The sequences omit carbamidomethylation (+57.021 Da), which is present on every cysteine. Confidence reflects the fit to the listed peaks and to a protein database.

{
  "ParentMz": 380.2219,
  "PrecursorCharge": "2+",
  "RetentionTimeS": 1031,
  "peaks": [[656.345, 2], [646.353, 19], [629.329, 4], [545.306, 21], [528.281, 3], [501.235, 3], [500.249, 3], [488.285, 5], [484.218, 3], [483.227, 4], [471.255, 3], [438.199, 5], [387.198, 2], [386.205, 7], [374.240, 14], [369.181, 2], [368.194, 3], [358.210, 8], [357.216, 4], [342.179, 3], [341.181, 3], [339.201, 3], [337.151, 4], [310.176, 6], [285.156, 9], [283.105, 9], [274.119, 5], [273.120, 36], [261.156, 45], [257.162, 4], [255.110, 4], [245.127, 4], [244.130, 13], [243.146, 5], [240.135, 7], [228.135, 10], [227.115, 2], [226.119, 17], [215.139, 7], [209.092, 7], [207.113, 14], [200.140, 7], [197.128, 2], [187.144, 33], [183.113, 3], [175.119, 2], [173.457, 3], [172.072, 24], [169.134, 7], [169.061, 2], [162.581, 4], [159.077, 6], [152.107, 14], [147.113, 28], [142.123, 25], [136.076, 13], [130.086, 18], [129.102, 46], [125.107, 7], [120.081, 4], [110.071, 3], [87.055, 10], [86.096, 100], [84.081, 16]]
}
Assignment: LTGNLNK, probability 99%
Modified residues: none | Calculated mass: 758.4287 Da | Cleavages seen: 6 of 6 | Source protein: Protein RecA (recA, Q8RFY0) | Taxon: Fusobacterium nucleatum | Observed mass: 758.429 Da
Peak annotations:
| m/z | ion |
|---|---|
| 147.113 | y1+ |
| 261.156 | y2+ |
| 374.240 | y3+ |
| 488.285 | y4+ |
| 545.306 | y5+ |
| 646.353 | y6+ |
| 215.139 | b2+ |
| 386.205 | b4+ |
| 129.102 | y1-H2O+ |
| 130.086 | y1-NH3+ |
| 243.146 | y2-H2O+ |
| 244.130 | y2-NH3+ |
| 357.216 | y3-NH3+ |
| 471.255 | y4-NH3+ |
| 528.281 | y5-NH3+ |
| 629.329 | y6-NH3+ |
| 197.128 | b2-H2O+ |
| 368.194 | b4-H2O+ |
| 369.181 | b4-NH3+ |
| 187.144 | a2+ |
| 358.210 | a4+ |
| 159.077 | internal TG |
| 172.072 | internal GN |
| 200.140 | internal NL-CO |
| 228.135 | internal NL |
| 255.110 | internal TGN-H2O |
| 273.120 | internal TGN |
| 285.156 | internal GNL |
| 342.179 | internal NLN |
| 84.081 | imm(K-NH3) |
| 86.096 | imm(L/I) |
| 87.055 | imm(N) |

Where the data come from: The sample analysed here came from Fusobacterium nucleatum subsp. nucleatum ATCC 23726. The enzyme used for digestion was trypsin. Recorded with HCD fragmentation (instrument: Orbitrap Fusion).